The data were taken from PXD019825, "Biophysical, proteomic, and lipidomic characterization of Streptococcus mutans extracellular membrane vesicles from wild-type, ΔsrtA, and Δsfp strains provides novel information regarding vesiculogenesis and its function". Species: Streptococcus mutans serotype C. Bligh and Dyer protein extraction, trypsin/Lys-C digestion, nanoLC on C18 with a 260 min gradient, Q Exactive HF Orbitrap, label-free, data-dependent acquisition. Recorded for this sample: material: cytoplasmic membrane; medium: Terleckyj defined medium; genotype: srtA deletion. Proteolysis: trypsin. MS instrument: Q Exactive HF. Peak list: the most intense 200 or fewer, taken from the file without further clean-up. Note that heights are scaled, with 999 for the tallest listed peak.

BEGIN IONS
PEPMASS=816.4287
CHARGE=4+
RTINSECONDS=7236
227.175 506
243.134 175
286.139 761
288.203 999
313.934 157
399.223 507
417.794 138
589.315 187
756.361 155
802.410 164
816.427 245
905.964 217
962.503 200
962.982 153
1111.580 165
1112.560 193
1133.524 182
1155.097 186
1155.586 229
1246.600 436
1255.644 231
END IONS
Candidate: LIDGLLEAESGQILIEGHKLSEDNVWDIR (0.90)
Molecular formula: C144H232N38O48
Calculated monoisotopic mass: 3261.6881 Da
Error: -0.7 ppm
Matched intensity: 77%
Backbone bonds with an ion: 10 of 28
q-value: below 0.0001
From protein: Energy-coupling factor transporter ATP-binding protein EcfA1 (ecfA1, Q8DRR9)
Location: 53-81
Protein's organism: Streptococcus mutans
Measured neutral mass: 3261.686 Da
Peaks accounted for: y(2) (288.20); int IDG (286.14); b(4) (399.22); b(2) (227.18); y(10) (1246.60); precursor^4 (816.43); y(15)^2 (905.96); y(16)^2 (962.50); y(4) (589.32); y(20)^2 (1155.10); y(9) (1133.52); int LE (243.13); y(19)^2 (1111.58)